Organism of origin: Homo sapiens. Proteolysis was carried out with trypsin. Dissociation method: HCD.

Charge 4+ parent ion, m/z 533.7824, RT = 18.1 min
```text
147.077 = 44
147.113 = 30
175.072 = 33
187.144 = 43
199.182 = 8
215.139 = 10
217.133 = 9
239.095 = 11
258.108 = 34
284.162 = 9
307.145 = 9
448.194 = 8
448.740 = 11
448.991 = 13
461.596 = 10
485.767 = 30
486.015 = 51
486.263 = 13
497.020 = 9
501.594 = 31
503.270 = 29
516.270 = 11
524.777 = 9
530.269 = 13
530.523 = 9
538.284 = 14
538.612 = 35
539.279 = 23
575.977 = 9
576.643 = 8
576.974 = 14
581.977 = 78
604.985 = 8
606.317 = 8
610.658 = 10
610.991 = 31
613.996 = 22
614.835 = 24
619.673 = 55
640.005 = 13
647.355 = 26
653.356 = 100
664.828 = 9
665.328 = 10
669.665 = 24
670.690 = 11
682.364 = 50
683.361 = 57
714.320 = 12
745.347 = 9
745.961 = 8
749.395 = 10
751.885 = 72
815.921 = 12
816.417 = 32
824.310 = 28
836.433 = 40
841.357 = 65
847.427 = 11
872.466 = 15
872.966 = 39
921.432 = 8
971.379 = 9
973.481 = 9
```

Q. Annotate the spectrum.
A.
147.077,a2
147.113,y1
175.072,b2
187.144,TL-CO internal
215.139,TL internal
258.108,b3-H2O
501.594,y12+++
516.270,LQHH internal
581.977,y14+++
606.317,y10-NH3++
614.835,y10++
619.673,y15+++
653.356,y16+++
682.364,y17+++
683.361,y11++
749.395,y6
751.885,y12++
815.921,y13++
836.433,y7
872.466,y14++
973.481,y8

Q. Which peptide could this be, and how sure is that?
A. SSTLLQHHRVHSGERPYK
Conf.: 0.99

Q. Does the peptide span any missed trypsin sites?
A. Yes: after R9 (1 in all).